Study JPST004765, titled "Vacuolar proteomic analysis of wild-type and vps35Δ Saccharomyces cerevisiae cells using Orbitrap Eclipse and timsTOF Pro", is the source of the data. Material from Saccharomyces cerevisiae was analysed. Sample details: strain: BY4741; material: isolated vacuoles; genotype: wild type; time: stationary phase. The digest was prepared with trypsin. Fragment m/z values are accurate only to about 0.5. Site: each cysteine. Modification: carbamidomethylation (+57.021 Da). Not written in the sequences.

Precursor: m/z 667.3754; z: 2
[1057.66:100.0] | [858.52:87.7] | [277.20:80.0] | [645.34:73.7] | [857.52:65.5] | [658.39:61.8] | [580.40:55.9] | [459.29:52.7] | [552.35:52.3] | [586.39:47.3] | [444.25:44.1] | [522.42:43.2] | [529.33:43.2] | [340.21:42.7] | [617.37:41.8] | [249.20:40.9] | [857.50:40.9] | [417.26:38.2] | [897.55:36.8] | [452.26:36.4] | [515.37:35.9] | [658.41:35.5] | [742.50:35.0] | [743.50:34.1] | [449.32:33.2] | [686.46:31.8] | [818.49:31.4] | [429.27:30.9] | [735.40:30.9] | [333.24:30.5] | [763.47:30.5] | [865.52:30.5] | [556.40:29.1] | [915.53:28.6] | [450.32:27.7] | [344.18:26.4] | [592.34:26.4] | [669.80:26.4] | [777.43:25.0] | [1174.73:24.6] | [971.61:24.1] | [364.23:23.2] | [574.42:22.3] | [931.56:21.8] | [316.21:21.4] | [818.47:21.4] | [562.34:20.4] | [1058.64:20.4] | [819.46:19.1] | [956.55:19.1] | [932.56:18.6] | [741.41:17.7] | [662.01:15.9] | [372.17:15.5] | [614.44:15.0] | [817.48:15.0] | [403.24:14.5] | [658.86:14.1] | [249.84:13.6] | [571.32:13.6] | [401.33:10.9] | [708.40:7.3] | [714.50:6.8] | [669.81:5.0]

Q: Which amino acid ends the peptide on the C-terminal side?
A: Arginine, R.

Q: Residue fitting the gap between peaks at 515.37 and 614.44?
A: The residue matching the gap of 99.07 is valine (V), residue mass 99.07.

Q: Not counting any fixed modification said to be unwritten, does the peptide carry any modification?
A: No modifications to list.

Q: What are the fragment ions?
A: y9 (1057.66), b2 (277.20), y7 (857.52), parent-H2O^2 (658.39), b4-H2O (459.29), y9^2 (529.33), a2 (249.20), y4 (515.37), y6 (742.50), a4 (449.32), y7^2 (429.27), b8-H2O (915.53), b5 (592.34), b3 (364.23), b5-H2O (574.42), y9 isotope (1058.64), b7 (819.46), y5 (614.44), y3 (401.33)

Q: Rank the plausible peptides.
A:
1. YLSLDQVNLLR (near certain, 99%)

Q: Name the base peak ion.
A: Peak m/z 1057.66 -> y9: the last 9 residues (SLDQVNLLR), charge 1+.

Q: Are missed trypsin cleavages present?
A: None.